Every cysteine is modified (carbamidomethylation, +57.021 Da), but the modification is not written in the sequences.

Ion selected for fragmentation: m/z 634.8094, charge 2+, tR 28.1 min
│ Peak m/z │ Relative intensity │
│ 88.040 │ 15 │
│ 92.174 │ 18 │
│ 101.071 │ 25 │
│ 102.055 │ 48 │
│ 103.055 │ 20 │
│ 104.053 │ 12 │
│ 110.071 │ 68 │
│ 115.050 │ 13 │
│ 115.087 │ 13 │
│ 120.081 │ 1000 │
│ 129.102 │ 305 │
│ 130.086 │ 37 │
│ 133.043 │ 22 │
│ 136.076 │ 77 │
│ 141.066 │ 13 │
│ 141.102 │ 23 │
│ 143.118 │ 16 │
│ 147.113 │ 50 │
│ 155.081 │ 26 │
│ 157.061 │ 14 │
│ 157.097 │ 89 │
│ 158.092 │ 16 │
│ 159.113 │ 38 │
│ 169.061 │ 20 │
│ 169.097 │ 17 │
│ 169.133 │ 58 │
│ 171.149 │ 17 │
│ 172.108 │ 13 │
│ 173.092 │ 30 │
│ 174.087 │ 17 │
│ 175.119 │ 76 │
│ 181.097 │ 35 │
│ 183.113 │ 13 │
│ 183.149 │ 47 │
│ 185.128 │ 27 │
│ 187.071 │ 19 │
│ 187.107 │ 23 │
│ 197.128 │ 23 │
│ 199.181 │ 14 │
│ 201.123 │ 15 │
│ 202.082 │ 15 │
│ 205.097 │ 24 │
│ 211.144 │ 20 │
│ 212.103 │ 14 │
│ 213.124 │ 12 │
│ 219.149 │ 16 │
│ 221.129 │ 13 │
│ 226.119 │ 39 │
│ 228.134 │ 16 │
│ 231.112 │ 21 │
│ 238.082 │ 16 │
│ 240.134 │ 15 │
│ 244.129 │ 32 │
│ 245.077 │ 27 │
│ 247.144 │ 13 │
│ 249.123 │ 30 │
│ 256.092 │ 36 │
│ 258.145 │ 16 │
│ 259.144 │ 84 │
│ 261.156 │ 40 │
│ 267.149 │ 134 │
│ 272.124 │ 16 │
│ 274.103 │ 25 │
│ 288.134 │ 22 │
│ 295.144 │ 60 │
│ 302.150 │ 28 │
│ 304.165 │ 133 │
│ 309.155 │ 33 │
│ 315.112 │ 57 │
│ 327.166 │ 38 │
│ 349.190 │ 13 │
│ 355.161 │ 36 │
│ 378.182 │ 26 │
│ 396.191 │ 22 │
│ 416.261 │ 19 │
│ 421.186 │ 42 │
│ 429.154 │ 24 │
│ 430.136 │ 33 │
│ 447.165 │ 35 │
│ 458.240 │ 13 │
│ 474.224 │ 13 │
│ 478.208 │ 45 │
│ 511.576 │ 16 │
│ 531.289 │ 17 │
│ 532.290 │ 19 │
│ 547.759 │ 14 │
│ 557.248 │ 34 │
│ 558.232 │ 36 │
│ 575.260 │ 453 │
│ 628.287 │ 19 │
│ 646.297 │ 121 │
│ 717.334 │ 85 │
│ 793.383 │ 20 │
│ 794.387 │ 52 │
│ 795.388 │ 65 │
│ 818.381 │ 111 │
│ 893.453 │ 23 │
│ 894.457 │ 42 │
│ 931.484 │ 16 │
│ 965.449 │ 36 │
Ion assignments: 147.113 is y1, 261.156 is y2, 421.186 is y3, 478.208 is y4, 575.260 is y5, 646.297 is y6, 717.334 is y7, 818.381 is y8, 965.449 is y9, 157.097 is b2, 304.165 is b3, 130.086 is y1-NH3, 244.129 is y2-NH3, 558.232 is y5-NH3, 474.224 is y9-H2O++, 547.759 is y10-H2O++, 129.102 is a2, 141.102 is int(AP-CO), 155.081 is int(PG), 169.097 is int(AP), 173.092 is int(TA), 219.149 is int(VF-CO), 221.129 is int(FT-CO), 226.119 is int(APG), 231.112 is int(FT-H2O), 240.134 is int(AAP), 247.144 is int(VF), 249.123 is int(FT), 267.149 is int(FF-CO), 295.144 is int(FF), 315.112 is int(PGC), 378.182 is int(FFT-H2O), 396.191 is int(FFT), 429.154 is int(PGCN), 120.081 is Imm-F, 133.043 is Imm-C(cam)
Top hit: GVFFTAAPGCNK
Certainty: 99%
Modifications: only the fixed ones; Chemical formula: C57H85N15O16S; Matched intensity: 65%; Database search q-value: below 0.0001; Protein: Erythronate-4-phosphate dehydrogenase (pdxB, B6EIW3); Location: 82-93; Order taken from the database: G1-V2

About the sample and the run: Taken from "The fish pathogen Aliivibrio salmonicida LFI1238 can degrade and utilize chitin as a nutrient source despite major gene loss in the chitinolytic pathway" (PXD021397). Sampled organism(s): Aliivibrio salmonicida LFI1238. The sample: strain: LFI1238; medium: minimal medium with 1% beta-chitin as sole carbon source; time: mid-exponential phase. Proteolysis: trypsin. The peptide ions were fragmented by HCD; the mass spectrometer was Q Exactive.